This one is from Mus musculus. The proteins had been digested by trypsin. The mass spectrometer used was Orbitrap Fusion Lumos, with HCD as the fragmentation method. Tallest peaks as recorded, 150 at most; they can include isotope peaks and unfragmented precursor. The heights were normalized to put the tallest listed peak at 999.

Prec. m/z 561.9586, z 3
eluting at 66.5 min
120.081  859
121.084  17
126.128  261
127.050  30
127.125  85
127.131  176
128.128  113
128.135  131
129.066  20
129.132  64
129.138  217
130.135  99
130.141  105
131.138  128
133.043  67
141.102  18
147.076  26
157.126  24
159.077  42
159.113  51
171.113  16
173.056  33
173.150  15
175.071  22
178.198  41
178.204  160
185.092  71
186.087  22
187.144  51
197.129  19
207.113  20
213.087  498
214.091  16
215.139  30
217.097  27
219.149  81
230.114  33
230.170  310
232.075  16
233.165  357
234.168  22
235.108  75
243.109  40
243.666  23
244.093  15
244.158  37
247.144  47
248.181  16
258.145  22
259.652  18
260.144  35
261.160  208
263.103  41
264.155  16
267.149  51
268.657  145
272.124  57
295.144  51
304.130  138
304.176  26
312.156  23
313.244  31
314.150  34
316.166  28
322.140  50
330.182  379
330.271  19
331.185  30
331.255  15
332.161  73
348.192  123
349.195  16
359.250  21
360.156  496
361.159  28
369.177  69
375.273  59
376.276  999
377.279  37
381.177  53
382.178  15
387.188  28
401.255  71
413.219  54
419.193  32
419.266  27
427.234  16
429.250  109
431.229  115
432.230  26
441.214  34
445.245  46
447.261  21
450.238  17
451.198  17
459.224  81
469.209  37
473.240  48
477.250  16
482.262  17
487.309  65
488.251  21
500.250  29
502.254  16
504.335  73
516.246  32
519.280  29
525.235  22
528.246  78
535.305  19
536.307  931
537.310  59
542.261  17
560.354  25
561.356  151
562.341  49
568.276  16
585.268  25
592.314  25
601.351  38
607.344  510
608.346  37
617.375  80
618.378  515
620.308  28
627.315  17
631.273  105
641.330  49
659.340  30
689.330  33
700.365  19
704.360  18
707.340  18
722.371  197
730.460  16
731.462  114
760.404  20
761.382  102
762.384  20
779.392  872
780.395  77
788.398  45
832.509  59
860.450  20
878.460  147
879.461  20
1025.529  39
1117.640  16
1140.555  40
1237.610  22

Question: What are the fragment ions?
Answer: [(376.276, "y1 +K[+229.1629]"), (536.307, "y2 +C[+57.0215]"), (268.657, "y2++"), (607.344, "y3 +A"), (304.176, "y3++"), (722.371, "y4 +D"), (779.392, "y5 +G"), (878.460, "y6 +V"), (1025.529, "y7 +F"), (1140.555, "y8 +D"), (1237.610, "y9 +P"), (261.160, "b2 +LF"), (348.192, "b3 +S"), (447.261, "b4 +V"), (659.340, "b6 +PD"), (359.250, "y1-NH3"), (519.280, "y2-NH3"), (260.144, "y2-NH3++"), (704.360, "y4-H2O"), (761.382, "y5-H2O"), (860.450, "y6-H2O"), (330.182, "b3-H2O"), (429.250, "b4-H2O"), (641.330, "b6-H2O"), (788.398, "b7-H2O"), (233.165, "a2"), (419.266, "a4"), (173.056, "internal-GD"), (185.092, "internal-PD-CO"), (197.129, "internal-VP"), (207.113, "internal-FS-CO"), (213.087, "internal-PD"), (217.097, "internal-FS-H2O"), (219.149, "internal-FV-CO"), (232.075, "internal-AC[+57.0215]"), (235.108, "internal-FS"), (244.093, "internal-GDA"), (247.144, "internal-FV"), (263.103, "internal-DF"), (272.124, "internal-VGD"), (312.156, "internal-VPD"), (360.156, "internal-PDF"), (419.193, "internal-DFVG"), (431.229, "internal-FSVP"), (459.224, "internal-VPDF"), (516.246, "internal-PDFVG"), (631.273, "internal-PDFVGD"), (120.081, "imm F"), (133.043, "imm C(cam)"), (230.170, "cleaved tag"), (126.128, "tag reporter"), (127.125, "tag reporter"), (127.131, "tag reporter"), (128.128, "tag reporter"), (128.135, "tag reporter"), (129.132, "tag reporter"), (129.138, "tag reporter"), (130.135, "tag reporter"), (130.141, "tag reporter"), (131.138, "tag reporter"), (121.084, "imm F iso1"), (214.091, "internal-PD iso1"), (234.168, "a2 iso1"), (331.185, "b3-H2O iso1"), (349.195, "b3 iso1"), (361.159, "internal-PDF iso1"), (377.279, "y1 iso1"), (432.230, "internal-FSVP iso1"), (537.310, "y2 iso1"), (608.346, "y3 iso1"), (762.384, "y5-H2O iso1"), (780.395, "y5 iso1"), (879.461, "y6 iso1")]

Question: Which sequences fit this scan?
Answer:
1. LFSVPDFVGDAC[+57.0215]K[+229.1629], 99%

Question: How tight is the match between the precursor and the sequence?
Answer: Error in ppm: -0.1 (calculated m/z 561.9586).